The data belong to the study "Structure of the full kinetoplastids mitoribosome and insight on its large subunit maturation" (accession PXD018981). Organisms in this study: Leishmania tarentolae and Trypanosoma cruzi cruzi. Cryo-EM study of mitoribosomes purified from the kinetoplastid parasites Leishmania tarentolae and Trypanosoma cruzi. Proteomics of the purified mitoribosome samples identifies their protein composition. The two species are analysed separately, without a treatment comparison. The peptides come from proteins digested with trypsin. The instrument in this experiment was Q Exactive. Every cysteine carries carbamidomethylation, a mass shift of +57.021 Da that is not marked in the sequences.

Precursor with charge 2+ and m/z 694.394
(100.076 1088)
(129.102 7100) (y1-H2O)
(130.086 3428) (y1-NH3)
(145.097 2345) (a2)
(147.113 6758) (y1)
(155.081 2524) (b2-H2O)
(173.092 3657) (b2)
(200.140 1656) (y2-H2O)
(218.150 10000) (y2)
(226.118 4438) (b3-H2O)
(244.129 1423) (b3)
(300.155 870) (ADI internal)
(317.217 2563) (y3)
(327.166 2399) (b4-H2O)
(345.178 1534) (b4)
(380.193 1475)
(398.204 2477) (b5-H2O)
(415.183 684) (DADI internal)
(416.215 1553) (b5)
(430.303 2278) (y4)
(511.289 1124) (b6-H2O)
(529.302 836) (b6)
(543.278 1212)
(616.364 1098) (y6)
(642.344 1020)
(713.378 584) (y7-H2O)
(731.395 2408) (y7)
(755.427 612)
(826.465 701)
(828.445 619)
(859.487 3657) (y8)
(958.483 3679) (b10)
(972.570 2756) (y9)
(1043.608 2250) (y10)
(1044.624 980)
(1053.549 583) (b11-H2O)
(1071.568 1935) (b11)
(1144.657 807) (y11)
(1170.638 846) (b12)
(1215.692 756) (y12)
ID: ATATALKDADIVAK (0.99)
PTMs: none; Elemental formula: C60H106N16O21; Share of listed intensity explained: 91%; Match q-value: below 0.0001; From protein: Uncharacterized protein (LtaPh_3535400, A0A640KU25)